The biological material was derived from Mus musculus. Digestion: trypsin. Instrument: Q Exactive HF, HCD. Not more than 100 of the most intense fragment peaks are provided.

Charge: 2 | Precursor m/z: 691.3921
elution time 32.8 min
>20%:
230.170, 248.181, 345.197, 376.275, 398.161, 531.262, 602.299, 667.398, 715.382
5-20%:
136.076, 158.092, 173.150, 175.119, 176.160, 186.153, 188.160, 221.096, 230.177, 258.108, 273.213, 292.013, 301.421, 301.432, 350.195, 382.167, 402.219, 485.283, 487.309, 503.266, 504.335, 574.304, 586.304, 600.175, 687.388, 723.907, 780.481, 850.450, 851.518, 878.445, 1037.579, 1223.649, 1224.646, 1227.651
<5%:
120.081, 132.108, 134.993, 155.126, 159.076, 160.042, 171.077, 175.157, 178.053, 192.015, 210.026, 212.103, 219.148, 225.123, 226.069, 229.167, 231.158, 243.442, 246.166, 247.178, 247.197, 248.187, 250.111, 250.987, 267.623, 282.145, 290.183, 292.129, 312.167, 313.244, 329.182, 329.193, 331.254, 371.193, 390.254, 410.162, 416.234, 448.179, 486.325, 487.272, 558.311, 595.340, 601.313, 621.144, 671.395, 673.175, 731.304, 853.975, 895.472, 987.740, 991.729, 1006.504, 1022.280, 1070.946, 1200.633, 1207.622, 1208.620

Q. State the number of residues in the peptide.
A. Residues: 8.

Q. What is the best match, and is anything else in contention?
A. (tmt)-DGEAIYQK(tmt), 99%

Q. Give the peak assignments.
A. [(136.076, "Y immonium"), (230.170, "tag ion"), (258.108, "int. GEA"), (345.197, "b1"), (371.193, "int. GEAI"), (376.275, "y1"), (402.219, "b2"), (486.325, "y2-H2O"), (487.309, "y2-NH3"), (503.266, "a3"), (504.335, "y2"), (531.262, "b3"), (574.304, "a4"), (602.299, "b4"), (667.398, "y3"), (687.388, "a5"), (715.382, "b5"), (780.481, "y4"), (850.450, "a6"), (851.518, "y5"), (878.445, "b6"), (1006.504, "b7"), (1037.579, "y7")]